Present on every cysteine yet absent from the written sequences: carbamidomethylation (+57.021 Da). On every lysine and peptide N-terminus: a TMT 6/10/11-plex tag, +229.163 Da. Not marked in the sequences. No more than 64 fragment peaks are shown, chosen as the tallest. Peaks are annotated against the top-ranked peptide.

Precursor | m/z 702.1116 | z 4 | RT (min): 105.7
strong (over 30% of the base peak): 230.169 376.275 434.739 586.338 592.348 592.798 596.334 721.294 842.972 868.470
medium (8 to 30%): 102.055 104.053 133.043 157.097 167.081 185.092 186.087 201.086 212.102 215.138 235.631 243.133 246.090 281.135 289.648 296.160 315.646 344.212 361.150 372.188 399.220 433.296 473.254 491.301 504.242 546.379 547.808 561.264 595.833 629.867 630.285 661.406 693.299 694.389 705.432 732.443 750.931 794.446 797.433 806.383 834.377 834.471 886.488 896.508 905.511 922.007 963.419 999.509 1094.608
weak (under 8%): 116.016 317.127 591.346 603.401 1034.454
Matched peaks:
b4+ 721.29
y1+ 376.28
y12++ 842.97
intact tag 230.17
y11++ 794.45
b5+ 834.38
immonium E 102.06
b3+ 561.26
b6+ 963.42
y13++ 886.49
a4+ 693.30
y14++ 922.01
immonium C(cam) 133.04
y9++ 694.39
y4+ 732.44
y10++ 750.93
y8++ 629.87
b2+ 504.24
a5+ 806.38
b1+ 344.21
b7+ 1034.45
y3+ 603.40
Best hit: NCGCLEASPSLEQLREENLK [99%]
Elemental formula: C111[13C]8H199N31[15N]2O40S2
Precursor mass error: -1.1 ppm
Backbone bonds with an ion: 15 of 19
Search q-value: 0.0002
Protein match: Arginine--tRNA ligase, cytoplasmic (Rars1, Q9D0I9)
Taxon: Mus musculus
Measured neutral mass: 2804.417 Da
Order taken from the database: Q13-E16, N18-L19

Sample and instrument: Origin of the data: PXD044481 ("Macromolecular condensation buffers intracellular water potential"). This one is from Mus musculus. Conditions of this sample: material: primary lung fibroblasts; tmt channels: control, hypoosmotic, hyperosmotic, low temperature, high temperature (duplicates) mixed in one run. The protein sample was treated with trypsin for digestion. Fragmentation was carried out by HCD, with Q Exactive as the instrument.